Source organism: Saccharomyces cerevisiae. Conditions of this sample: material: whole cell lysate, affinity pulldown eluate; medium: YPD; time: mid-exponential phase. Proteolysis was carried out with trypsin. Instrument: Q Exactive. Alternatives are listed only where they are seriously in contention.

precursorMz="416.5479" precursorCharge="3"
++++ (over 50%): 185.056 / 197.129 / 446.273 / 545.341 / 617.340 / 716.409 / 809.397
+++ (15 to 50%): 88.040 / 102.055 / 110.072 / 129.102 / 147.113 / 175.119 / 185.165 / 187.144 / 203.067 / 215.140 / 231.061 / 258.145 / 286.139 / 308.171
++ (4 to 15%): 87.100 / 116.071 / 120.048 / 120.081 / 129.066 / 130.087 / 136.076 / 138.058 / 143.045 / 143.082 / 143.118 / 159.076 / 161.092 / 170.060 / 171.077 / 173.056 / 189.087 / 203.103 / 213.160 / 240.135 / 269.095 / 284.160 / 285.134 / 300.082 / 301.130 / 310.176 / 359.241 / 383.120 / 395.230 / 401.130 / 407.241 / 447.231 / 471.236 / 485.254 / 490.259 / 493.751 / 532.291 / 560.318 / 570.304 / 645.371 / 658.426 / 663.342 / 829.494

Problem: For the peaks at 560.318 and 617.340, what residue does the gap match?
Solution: They sit 57.022 apart, and that matches glycine (G) (residue mass 57.021).

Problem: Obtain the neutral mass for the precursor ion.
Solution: 1246.622 Da, i.e. (m/z − 1.00728) × 3.

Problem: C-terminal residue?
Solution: Lysine, K.

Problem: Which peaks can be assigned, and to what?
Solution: {"147.113": "y1", "310.176": "y2", "447.231": "y3", "560.318": "y4", "617.340": "y5", "716.409": "y6", "829.494": "y7", "231.061": "b2", "129.102": "y1-H2O", "130.087": "y1-NH3", "300.082": "b3-H2O", "401.130": "b4-H2O", "88.040": "a1", "203.067": "a2", "308.171": "GLH internal", "407.241": "VGLH internal", "471.236": "GLHY internal", "110.072": "imm. H", "136.076": "imm. Y"}

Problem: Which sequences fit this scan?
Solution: DDSTIVGLHYK
Probability: 99%

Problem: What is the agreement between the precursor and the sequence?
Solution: Calculation gives m/z 416.5471, hence an error of +2.0 ppm.